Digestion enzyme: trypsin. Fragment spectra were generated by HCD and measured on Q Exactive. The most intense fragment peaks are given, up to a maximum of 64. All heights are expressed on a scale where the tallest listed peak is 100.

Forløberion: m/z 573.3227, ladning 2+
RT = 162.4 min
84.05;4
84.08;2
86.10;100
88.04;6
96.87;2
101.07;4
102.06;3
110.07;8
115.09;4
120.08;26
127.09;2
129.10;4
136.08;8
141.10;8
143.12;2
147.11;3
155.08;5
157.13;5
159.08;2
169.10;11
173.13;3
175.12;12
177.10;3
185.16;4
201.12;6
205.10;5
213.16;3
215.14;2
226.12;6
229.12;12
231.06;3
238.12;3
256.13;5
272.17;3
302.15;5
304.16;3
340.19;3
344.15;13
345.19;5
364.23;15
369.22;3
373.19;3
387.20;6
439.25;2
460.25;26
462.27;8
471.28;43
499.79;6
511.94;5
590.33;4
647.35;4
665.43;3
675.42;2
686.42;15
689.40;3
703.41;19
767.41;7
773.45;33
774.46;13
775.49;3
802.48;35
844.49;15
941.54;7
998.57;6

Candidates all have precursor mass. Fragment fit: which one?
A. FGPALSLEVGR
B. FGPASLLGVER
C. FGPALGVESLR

(B)
How many b and y ions does each candidate match? 11 for A, 13 for B and 10 for C.

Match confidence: 99%
Fragment matches:
mz,ion
86.10,immonium L/I
471.28,y9++
773.45,y7
460.25,y4
120.08,immonium F
844.49,y8
686.42,y6
229.12,VE internal
175.12,y1
169.10,PA internal
141.10,PA-CO internal
462.27,y9-H2O++
941.54,y9
201.12,SL internal
998.57,y10
226.12,GPA internal
499.79,y10++
345.19,a4
302.15,b3
205.10,b2
256.13,PAS internal
155.08,GP internal
84.05,immonium E-H2O
373.19,b4
177.10,a2
369.22,PASL internal
102.06,immonium E
304.16,y2
173.13,SL-CO internal
238.12,PAS-H2O internal
127.09,GP-CO internal
159.08,AS internal